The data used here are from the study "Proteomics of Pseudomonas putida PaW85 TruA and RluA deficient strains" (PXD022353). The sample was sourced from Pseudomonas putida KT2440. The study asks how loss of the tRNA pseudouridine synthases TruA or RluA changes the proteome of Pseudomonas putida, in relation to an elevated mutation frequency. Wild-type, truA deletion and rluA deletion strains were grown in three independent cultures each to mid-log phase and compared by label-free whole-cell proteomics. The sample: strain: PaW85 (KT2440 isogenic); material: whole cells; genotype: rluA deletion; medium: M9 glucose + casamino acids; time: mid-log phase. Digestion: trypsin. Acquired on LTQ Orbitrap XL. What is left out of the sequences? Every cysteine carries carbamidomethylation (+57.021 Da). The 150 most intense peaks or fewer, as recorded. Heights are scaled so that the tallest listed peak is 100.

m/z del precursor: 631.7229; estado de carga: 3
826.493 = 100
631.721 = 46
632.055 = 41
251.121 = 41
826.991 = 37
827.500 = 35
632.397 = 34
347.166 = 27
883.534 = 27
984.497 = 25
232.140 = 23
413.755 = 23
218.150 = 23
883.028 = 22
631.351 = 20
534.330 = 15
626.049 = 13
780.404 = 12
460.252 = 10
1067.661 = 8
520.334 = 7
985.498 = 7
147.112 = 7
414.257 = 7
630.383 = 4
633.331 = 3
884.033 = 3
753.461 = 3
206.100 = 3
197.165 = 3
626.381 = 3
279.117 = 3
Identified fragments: 147.112 [y(1)], 218.150 [y(2)], 413.755 [y(8)^2], 414.257 [y(8)^2 iso1], 534.330 [b(9)^2], 626.049 [parent-NH3^3], 626.381 [parent-NH3^3 iso1], 631.721 [parent^3], 632.055 [parent^3 iso1], 753.461 [b(13)^2], 826.493 [y(8)], 827.500 [y(8) iso1], 883.028 [y(16)^2], 883.534 [y(16)^2 iso1], 884.033 [y(16)^2 iso2], 1067.661 [b(9)]
Best match: KISNIRELLPVLEAVAK
How sure: fairly high
Mods: none | Matched intensity: 59% | Backbone bonds with an ion: 5 of 16 | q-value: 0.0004